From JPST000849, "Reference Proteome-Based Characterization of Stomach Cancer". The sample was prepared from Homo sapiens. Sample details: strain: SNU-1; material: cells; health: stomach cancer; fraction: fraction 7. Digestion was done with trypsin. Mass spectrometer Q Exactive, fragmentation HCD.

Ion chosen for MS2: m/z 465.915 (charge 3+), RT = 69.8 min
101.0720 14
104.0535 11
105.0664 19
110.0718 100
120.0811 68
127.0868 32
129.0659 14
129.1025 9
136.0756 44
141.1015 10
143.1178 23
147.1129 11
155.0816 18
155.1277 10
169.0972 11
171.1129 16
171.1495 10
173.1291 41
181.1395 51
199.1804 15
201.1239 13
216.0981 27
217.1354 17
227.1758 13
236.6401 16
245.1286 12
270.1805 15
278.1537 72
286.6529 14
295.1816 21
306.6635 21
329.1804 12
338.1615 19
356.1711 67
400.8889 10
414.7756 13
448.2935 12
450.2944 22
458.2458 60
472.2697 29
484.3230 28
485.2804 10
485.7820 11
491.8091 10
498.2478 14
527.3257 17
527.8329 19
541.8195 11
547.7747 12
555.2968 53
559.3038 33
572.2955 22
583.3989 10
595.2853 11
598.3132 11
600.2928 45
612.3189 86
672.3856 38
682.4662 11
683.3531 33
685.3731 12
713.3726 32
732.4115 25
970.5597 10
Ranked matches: {"AFHPFIAGPYNR(+6)": "very strong"}
Modified residues: a heavy SILAC label on R12 | Elemental formula: C61[13C]6H92N18O15 | Bonds covered: 8 of 11 | From protein: Vigilin (HDLBP, Q00341)
Annotated peaks:
101.0720 14 internal-AG-CO
104.0535 11 unassigned
105.0664 19 unassigned
110.0718 100 immonium H
120.0811 68 immonium F
127.0868 32 internal-GP-CO
129.0659 14 internal-AG
129.1025 9 unassigned
136.0756 44 immonium Y
141.1015 10 unassigned
143.1178 23 unassigned
147.1129 11 unassigned
155.0816 18 internal-GP
155.1277 10 unassigned
169.0972 11 unassigned
171.1129 16 unassigned
171.1495 10 unassigned
173.1291 41 unassigned
181.1395 51 y1
199.1804 15 unassigned
201.1239 13 unassigned
216.0981 27 unassigned
217.1354 17 internal-PF-CO
227.1758 13 unassigned
236.6401 16 unassigned
245.1286 12 internal-PF
270.1805 15 unassigned
278.1537 72 y4++
286.6529 14 unassigned
295.1816 21 y2
306.6635 21 y5++
329.1804 12 unassigned
338.1615 19 b3-H2O
356.1711 67 b3
400.8889 10 unassigned
414.7756 13 unassigned
448.2935 12 unassigned
450.2944 22 unassigned
458.2458 60 y3
472.2697 29 unassigned
484.3230 28 unassigned
485.2804 10 unassigned
485.7820 11 unassigned
491.8091 10 unassigned
498.2478 14 unassigned
527.3257 17 unassigned
527.8329 19 unassigned
541.8195 11 unassigned
547.7747 12 unassigned
555.2968 53 y4
559.3038 33 unassigned
572.2955 22 a5
583.3989 10 unassigned
595.2853 11 unassigned
598.3132 11 unassigned
600.2928 45 b5
612.3189 86 y5
672.3856 38 unassigned
682.4662 11 unassigned
683.3531 33 y6
685.3731 12 unassigned
713.3726 32 b6
732.4115 25 unassigned
970.5597 10 unassigned